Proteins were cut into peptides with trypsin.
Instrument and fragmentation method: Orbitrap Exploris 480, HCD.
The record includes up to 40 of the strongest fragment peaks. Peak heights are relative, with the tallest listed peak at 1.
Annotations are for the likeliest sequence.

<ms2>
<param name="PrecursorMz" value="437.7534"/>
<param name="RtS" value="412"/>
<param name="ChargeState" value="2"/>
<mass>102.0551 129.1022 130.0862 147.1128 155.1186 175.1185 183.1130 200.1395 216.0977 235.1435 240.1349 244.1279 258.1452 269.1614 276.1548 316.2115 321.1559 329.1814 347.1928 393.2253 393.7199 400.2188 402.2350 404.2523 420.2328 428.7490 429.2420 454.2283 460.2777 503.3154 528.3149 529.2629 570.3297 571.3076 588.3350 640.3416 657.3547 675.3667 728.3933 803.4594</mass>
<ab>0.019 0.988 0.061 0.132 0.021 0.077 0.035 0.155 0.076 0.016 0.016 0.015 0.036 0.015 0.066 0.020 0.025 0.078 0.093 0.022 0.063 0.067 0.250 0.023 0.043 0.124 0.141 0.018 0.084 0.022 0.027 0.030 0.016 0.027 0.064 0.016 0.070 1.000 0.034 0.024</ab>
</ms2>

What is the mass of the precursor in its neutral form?
It is 873.492 Da, since (m/z − 1.00728) × 2 gives that value.

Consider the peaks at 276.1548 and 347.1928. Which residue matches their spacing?
The two peaks differ by 71.0380; this matches alanine (A), residue mass 71.0371.

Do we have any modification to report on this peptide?
No reportable modification.

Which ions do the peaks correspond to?
102.0551 E immonium; 129.1022 y1-H2O; 130.0862 y1-NH3; 147.1128 y1; 183.1130 b2-NH3; 200.1395 b2; 216.0977 internal-SQ; 258.1452 y2-H2O; 269.1614 b3-H2O; 276.1548 y2; 329.1814 y3-H2O; 347.1928 y3; 393.2253 y7-H2O^2+; 393.7199 y7-NH3^2+; 400.2188 internal-SQLA; 402.2350 y7^2+; 428.7490 parent-H2O^2+; 429.2420 parent-NH3^2+; 460.2777 y4; 528.3149 b5; 570.3297 y5-H2O; 571.3076 y5-NH3; 588.3350 y5; 657.3547 y6-H2O; 675.3667 y6; 728.3933 b7; 803.4594 y7

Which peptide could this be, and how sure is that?
AKSQLAEK (secure)

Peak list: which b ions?
b2, b5 and b7.